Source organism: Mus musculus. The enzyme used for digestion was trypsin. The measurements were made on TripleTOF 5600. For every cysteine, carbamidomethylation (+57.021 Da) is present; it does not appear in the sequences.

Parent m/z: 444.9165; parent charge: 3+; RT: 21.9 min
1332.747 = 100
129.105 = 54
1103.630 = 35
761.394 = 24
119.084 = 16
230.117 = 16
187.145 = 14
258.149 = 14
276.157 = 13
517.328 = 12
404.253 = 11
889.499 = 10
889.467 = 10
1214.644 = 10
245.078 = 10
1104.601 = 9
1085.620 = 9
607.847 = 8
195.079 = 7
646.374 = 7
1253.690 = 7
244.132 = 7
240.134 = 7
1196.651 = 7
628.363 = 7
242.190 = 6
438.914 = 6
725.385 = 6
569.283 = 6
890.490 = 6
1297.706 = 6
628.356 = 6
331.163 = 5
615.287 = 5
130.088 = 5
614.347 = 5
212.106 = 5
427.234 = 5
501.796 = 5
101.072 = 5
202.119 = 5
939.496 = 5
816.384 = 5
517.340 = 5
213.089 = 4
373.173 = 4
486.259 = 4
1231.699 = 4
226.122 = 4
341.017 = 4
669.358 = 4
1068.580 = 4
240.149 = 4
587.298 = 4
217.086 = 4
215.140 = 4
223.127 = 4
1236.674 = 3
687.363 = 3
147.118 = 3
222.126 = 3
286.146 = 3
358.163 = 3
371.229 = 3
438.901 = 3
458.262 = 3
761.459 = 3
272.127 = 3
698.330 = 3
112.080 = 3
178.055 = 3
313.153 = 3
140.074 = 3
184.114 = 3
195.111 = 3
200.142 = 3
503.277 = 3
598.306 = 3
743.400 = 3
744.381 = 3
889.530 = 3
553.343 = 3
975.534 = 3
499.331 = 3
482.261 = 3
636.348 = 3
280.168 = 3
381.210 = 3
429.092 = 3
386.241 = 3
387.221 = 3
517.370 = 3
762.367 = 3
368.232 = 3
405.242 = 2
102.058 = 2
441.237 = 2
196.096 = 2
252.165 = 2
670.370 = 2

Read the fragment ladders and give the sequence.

Precursor: m/z 444.9165; charge: 3+; neutral mass: 1331.728 Da.

y ladder (C-terminus first), start = water + proton (19.018):
y2 276.157: +257.139 = perhaps E + K, or R + T (order unknown)
y3 404.253: +128.096 = K
y4 517.340: +113.087 = L/I
y5 646.374: +129.034 = E
y6 761.394: +115.020 = D
y7 889.499: +128.105 = K
y9 1103.630: +214.131 = perhaps L/I + T (order unknown)
y10 1231.699: +128.069 = Q
Between the last y ion and the whole peptide (MH+): 101.04 = T

b series, N-terminal end first, starting from the mass of a proton (1.007):
b2 230.117: +229.110 = perhaps Q + T (order unknown)
b3 331.163: +101.046 = T
b? 687.363: +356.200 = unidentified residues

b 331.163 plus y 889.499 differs from the neutral mass plus two protons by 113.08 = L/I

The steps fix TQTLKDELK[257.139], where a mass stands for residues that they leave open. Read L as L or I.

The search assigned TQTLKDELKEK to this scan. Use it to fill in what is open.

257.139: EK, 257.138 by calculation
Whole peptide: calculated 1331.730 Da, measured 1331.728.

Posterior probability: 0.99
Assigned peaks: 101.07 is imm Q, 130.09 is y(1)-NH3, 202.12 is a(2), 212.11 is b(2)-H2O, 213.09 is b(2)-NH3, 230.12 is b(2), 258.15 is y(2)-H2O, 276.16 is y(2), 313.15 is b(3)-H2O, 331.16 is b(3), 358.16 is int. DEL, 371.23 is int. ELK, 373.17 is int. KDE, 381.21 is y(6) 2+, 386.24 is y(3)-H2O, 387.22 is y(3)-NH3, 404.25 is y(3), 438.91 is precursor-H2O 3+, 458.26 is int. TLKD, 486.26 is int. LKDE, 499.33 is y(4)-H2O, 501.80 is y(8) 2+, 517.34 is y(4), 607.85 is y(10)-NH3 2+, 628.36 is y(5)-H2O, 646.37 is y(5), 669.36 is b(6)-H2O, 687.36 is b(6), 743.40 is y(6)-H2O, 744.38 is y(6)-NH3, 761.39 is y(6), 889.50 is y(7), 1085.62 is y(9)-H2O, 1103.63 is y(9), 1214.64 is y(10)-NH3, 1231.70 is y(10), 1332.75 is precursor